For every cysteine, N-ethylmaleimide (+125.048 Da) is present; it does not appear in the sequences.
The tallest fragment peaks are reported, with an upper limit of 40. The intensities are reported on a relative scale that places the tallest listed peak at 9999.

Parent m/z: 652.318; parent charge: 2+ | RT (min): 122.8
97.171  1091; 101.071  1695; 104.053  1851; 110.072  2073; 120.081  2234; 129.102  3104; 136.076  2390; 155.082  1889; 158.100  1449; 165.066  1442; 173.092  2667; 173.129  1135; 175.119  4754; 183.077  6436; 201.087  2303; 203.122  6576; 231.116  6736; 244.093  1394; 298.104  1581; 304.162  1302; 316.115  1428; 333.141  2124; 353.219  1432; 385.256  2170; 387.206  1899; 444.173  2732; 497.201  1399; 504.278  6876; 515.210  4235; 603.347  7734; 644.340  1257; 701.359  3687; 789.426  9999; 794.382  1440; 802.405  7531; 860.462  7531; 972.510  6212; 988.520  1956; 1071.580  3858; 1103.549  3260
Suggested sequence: [Acetyl]-ASDQAWVSLER, probability 90%
PTMs: acetylation on the N-terminus | Intensity explained: 52% | Bonds covered: 8 of 10 | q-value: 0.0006 | From protein: Dynein heavy chain, cytoplasmic (Dhc64C, P37276) | Protein's organism: Drosophila melanogaster | Order not fixed by the main ion series: A1-S2, S8-L9
Peak assignments:
175.12 y(1) +R
304.16 y(2) +E
504.28 y(4) +SL
603.35 y(5) +V
789.43 y(6) +W
860.46 y(7) +A
988.52 y(8) +Q
1103.55 y(9) +D
201.09 b(2) +[Acetyl]-AS
316.12 b(3) +D
444.17 b(4) +Q
515.21 b(5) +A
183.08 b(2)-H2O
298.10 b(3)-H2O
497.20 b(5)-H2O
173.09 a(2)
244.09 internal-DQ
101.07 Q immonium

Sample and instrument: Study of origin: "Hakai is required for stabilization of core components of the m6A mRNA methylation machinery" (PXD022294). Sample source (organism): Drosophila melanogaster. The sample: strain: S2R+; material: cells; genotype: control knockdown (lacZ dsRNA). Protease: trypsin. How were the spectra acquired? On Q Exactive Plus, using HCD.